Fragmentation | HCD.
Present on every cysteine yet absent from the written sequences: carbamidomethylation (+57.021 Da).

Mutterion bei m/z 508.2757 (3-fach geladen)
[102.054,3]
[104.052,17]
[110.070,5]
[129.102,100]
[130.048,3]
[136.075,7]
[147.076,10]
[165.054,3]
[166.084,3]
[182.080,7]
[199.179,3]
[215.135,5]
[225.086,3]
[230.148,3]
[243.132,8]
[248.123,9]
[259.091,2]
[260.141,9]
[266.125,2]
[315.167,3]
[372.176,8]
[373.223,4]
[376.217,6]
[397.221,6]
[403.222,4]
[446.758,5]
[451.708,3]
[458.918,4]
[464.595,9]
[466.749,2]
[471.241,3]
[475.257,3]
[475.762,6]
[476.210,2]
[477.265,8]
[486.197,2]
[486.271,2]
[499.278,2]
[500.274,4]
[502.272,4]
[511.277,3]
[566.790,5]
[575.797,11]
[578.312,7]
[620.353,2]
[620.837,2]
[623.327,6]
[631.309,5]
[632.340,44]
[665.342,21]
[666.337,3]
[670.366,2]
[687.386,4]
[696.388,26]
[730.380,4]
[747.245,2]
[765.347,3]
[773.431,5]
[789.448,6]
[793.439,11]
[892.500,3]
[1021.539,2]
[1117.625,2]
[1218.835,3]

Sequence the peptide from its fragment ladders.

Precursor record: m/z 508.2757 | charge 3+ | neutral mass 1521.805 Da.

Reading from the C-terminal end, the y series starts at water plus a proton (19.018):
y1 147.076: +128.058 = Q
y2 248.123: +101.047 = T
y3 376.217: +128.094 = K
y4 477.265: +101.048 = T
y5 578.312: +101.047 = T
y6 665.342: +87.030 = S
y7 793.439: +128.097 = K
y8 892.500: +99.061 = V
y9 1021.539: +129.039 = E
Last y ion to whole peptide (MH+): 501.27 = a stretch of undetermined residues

For the b series, read from the N-terminus and start from a proton (1.007):
b2 260.141: +259.134 = a gap, perhaps K + M
b3 373.223: +113.082 = L/I
b4 502.272: +129.049 = E
b5 631.309: +129.037 = E
b6 730.380: +99.071 = V

That gives <gap 259.134>LEEVKSTTKTQ; these steps do not settle the rest. I and L are not distinguished.

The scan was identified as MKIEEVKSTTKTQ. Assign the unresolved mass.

MK weighs 259.135, for the gap of 259.134.
The peptide's calculated mass is 1521.807 Da.

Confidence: 99%
Annotated peaks: imm E (102.054), imm M (104.052), y1-NH3 (130.048), y1 (147.076), int. TK (230.148), int. IE (243.132), y2 (248.123), int. EE (259.091), b2 (260.141), int. IEE (372.176), b3 (373.223), y3 (376.217), y7^2+ (397.221), y8^2+ (446.758), y12^3+ (464.595), int. IEEV (471.241), y4 (477.265), b4 (502.272), y9^2+ (511.277), y10-H2O^2+ (566.790), y10^2+ (575.797), y5 (578.312), b5 (631.309), y11^2+ (632.340), y6 (665.342), y12-H2O^2+ (687.386), y12^2+ (696.388), b6 (730.380), y7 (793.439), y8 (892.500), y9 (1021.539)